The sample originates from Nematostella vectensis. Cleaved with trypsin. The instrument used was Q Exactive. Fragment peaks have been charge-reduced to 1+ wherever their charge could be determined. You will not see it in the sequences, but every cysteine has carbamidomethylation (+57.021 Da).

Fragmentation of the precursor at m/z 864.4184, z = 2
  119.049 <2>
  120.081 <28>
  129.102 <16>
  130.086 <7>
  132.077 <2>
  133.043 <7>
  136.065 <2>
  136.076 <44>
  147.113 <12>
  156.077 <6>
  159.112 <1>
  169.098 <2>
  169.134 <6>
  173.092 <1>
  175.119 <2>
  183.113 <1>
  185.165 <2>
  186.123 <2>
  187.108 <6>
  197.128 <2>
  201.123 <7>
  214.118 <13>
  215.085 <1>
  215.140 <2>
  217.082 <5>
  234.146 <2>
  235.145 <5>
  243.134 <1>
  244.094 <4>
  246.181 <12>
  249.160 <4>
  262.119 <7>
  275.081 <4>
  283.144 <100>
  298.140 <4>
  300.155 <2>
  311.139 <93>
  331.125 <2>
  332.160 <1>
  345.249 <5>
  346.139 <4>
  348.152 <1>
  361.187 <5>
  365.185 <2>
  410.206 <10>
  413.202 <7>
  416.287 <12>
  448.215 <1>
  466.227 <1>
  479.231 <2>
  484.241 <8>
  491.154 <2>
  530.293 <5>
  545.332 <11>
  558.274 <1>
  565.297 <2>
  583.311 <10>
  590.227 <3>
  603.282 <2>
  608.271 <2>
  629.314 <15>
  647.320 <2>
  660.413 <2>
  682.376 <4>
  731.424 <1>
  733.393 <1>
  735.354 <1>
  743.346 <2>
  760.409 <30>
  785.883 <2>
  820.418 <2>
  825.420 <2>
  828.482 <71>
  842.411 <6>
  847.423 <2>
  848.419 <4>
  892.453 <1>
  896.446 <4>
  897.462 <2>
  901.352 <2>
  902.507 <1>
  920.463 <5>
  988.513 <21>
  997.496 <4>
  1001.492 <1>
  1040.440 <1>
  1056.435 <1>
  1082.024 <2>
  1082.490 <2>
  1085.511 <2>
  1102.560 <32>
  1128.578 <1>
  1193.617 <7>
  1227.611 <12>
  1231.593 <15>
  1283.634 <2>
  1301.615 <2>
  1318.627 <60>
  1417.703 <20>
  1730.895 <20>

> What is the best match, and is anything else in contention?
FYVSENCPSVEAVVK
Assignment confidence: near certain

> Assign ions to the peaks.
m/z 283.144: a2
m/z 311.139: b2
m/z 828.482: y8
m/z 1318.627: y12
m/z 136.076: imm. Y
m/z 1102.560: y10
m/z 120.081: imm. F
m/z 988.513: y9
m/z 1417.703: y13
m/z 129.102: y1-H2O
m/z 1231.593: y11
m/z 147.113: y1
m/z 416.287: y4
m/z 246.181: y2
m/z 545.332: y5
m/z 410.206: b3
m/z 583.311: int PSVEAV
m/z 484.241: int PSVEA
m/z 130.086: y1-NH3
m/z 413.202: int PSVE
m/z 133.043: imm. C(cam)
m/z 187.108: int VS
m/z 345.249: y3
m/z 217.082: int SE
m/z 275.081: int NC
m/z 244.094: int EN
m/z 169.098: int VS-H2O
m/z 479.231: b4-H2O
m/z 300.155: int VEA
m/z 1301.615: y12-NH3
m/z 331.125: int SEN
m/z 608.271: b5-H2O
m/z 491.154: int SENC
m/z 159.112: int VS-CO
m/z 731.424: y7